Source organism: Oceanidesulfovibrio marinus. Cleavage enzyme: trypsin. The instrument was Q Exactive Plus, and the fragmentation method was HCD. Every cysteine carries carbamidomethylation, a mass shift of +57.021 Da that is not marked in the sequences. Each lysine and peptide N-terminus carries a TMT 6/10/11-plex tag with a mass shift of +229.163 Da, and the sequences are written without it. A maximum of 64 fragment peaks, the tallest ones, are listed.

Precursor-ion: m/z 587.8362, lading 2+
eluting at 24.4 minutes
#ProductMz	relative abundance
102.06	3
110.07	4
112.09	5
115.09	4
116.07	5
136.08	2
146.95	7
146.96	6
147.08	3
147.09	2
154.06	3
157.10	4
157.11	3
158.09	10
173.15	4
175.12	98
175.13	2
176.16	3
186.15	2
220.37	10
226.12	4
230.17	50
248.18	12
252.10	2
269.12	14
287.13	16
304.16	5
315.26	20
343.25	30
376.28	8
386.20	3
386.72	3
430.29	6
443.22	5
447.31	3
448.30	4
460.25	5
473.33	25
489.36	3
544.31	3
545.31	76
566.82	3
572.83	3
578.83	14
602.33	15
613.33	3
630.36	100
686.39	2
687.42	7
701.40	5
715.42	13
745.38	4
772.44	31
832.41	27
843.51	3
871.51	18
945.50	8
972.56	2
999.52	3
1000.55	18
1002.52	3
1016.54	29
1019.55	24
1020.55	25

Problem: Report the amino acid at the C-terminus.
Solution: R, that is, arginine.

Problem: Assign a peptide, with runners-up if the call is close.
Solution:
#1 ISDGIGVER | 99%

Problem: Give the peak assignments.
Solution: 102.06 (Imm-E); 112.09 (Imm-R-NH3); 157.10 (int GV); 157.11 (y1-H2O); 158.09 (y1-NH3); 175.12 (y1); 230.17 (cleaved tag); 287.13 (y2-NH3); 304.16 (y2); 315.26 (a1); 343.25 (b1); 386.20 (y3-NH3); 430.29 (b2); 443.22 (y4-NH3); 460.25 (y4); 545.31 (b3); 578.83 (parent-H2O^2+); 602.33 (b4); 613.33 (y6-NH3); 630.36 (y6); 687.42 (a5); 715.42 (b5); 745.38 (y7); 772.44 (b6); 832.41 (y8); 843.51 (a7); 871.51 (b7); 972.56 (a8); 1000.55 (b8)

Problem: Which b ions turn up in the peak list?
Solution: b1, b2, b3, b4, b5, b6, b7 and b8.

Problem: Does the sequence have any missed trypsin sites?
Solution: Missed sites: 0.